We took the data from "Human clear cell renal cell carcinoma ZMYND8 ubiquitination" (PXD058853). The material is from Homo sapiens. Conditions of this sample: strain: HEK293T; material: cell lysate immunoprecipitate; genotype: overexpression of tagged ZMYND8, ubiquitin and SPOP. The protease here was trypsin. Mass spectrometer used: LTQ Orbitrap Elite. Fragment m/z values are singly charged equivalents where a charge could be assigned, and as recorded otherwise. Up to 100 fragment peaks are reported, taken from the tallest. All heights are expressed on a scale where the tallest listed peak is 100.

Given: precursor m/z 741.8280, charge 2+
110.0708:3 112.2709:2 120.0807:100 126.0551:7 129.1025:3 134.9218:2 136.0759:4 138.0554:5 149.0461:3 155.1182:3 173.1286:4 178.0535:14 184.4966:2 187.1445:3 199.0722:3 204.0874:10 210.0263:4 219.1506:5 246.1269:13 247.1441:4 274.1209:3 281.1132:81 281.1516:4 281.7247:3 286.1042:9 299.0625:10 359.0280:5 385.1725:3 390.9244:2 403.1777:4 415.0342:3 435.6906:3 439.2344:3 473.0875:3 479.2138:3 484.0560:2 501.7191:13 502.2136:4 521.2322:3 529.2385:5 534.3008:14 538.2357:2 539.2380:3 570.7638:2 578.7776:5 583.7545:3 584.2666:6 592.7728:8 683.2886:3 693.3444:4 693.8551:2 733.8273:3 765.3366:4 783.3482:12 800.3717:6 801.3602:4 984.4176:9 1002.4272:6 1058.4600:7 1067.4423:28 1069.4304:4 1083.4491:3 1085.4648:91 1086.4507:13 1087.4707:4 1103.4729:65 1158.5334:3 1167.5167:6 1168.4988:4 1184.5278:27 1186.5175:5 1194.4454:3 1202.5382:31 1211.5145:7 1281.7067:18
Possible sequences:
1) QYQHGSVSDTVFD | tentative, 60%
Fragment matches: 281.1132 y(2); 683.2886 y(6); 800.3717 b(7); 1002.4272 b(9); 501.7191 b(9) 2+; 1103.4729 b(10); 1202.5382 b(11); 274.1209 b(2)-H2O; 539.2380 b(4)-H2O; 783.3482 b(7)-NH3; 435.6906 b(8)-NH3 2+; 984.4176 b(9)-H2O; 1085.4648 b(10)-H2O; 1086.4507 b(10)-NH3; 1184.5278 b(11)-H2O; 592.7728 b(11)-H2O 2+; 219.1506 int VF-CO; 247.1441 int VF; 110.0708 imm H; 120.0807 imm F; 136.0759 imm Y